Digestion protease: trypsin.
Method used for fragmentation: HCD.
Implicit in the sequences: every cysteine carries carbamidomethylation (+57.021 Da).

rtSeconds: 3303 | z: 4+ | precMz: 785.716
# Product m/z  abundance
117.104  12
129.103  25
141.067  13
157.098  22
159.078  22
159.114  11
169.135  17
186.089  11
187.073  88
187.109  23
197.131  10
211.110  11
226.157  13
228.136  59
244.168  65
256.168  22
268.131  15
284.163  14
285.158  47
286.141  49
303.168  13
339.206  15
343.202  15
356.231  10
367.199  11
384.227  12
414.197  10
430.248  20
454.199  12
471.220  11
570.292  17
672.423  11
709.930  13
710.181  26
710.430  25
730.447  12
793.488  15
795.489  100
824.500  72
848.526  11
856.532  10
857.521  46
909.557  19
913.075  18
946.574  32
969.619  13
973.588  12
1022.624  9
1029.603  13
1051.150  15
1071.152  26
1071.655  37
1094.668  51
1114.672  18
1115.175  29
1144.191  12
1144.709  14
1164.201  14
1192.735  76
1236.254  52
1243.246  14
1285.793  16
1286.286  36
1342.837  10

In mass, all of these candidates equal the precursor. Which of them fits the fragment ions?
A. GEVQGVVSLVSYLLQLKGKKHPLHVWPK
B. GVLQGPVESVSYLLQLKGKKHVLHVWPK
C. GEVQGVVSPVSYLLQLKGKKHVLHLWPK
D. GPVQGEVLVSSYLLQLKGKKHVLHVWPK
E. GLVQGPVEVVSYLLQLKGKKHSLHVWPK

C, GEVQGVVSPVSYLLQLKGKKHVLHLWPK. Matched b and y fragment ions: 15 for A, 4 for B, 22 for C, 3 for D and 2 for E.

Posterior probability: 99%
Peak assignments: 244.168 (y2); 430.248 (y3); 793.488 (y6); 1029.603 (y8); 1285.793 (y10); 1342.837 (y11); 856.532 (y14^2); 913.075 (y15^2); 969.619 (y16^2); 1051.150 (y17^2); 1094.668 (y18^2); 1144.191 (y19^2); 1192.735 (y20^2); 795.489 (y20^3); 1236.254 (y21^2); 824.500 (y21^3); 857.521 (y22^3); 909.557 (y24^3); 187.073 (b2); 286.141 (b3); 414.197 (b4); 471.220 (b5); 570.292 (b6); 129.103 (y1-18); 226.157 (y2-18); 268.131 (b3-18); 454.199 (b5-17); 159.078 (a2); 157.098 (internal GV); 159.114 (internal VS-28); 169.135 (internal PV-28); 186.089 (internal QG); 187.109 (internal VS); 197.131 (internal PV); 228.136 (internal VQ); 256.168 (internal GVV); 284.163 (internal VSP); 285.158 (internal VQG); 343.202 (internal GVVS); 384.227 (internal VQGV)